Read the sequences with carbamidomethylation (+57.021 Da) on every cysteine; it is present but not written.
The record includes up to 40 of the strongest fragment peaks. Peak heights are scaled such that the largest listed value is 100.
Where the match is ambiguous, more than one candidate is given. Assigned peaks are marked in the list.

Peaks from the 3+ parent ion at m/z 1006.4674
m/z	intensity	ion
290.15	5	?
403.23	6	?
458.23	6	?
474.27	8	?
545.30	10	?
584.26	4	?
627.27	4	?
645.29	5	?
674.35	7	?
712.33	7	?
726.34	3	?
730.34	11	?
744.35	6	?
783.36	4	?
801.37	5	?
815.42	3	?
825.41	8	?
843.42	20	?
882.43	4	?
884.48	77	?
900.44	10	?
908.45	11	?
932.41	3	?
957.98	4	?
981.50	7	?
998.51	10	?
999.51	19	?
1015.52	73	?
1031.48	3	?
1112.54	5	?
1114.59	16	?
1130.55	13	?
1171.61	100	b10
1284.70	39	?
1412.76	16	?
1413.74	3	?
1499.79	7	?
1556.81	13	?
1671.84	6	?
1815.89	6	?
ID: IYELVINNDPCYAYLMESNPEVDQK
Confidence in the match: weak
Could also be: TLTGWHCCHGTREVTWQCRTSLDR - very weak
Neutral mass: 3016.380 Da

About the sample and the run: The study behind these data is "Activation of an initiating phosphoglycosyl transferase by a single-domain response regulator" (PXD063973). The sample originates from Myxococcus xanthus DK 1622. The sample: strain: DK1622 background; material: cells. Digestion enzyme: trypsin. Run on Orbitrap Exploris 480, fragmented with HCD.